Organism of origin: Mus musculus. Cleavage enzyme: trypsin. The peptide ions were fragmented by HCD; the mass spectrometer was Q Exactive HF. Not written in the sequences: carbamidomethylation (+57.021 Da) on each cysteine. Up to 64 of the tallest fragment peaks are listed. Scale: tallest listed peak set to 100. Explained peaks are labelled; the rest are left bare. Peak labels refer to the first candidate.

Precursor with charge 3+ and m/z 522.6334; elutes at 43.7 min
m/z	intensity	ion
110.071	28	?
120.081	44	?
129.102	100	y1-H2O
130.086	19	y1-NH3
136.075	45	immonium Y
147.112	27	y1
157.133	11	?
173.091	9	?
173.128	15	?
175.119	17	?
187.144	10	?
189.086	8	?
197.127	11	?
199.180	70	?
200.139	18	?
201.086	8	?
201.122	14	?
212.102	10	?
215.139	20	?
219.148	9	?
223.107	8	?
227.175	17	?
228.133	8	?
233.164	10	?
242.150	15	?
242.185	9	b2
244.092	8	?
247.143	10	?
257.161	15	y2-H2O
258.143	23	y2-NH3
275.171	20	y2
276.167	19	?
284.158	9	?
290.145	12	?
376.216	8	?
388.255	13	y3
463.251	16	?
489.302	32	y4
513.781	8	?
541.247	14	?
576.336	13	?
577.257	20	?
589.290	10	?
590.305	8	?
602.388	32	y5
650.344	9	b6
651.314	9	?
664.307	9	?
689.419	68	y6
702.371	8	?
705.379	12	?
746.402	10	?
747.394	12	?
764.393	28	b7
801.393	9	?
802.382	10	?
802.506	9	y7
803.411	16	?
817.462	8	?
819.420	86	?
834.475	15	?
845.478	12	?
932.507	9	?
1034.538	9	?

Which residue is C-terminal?
Lysine, symbol K.

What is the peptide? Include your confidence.
1) IKSASYNLSLTLQK [firm]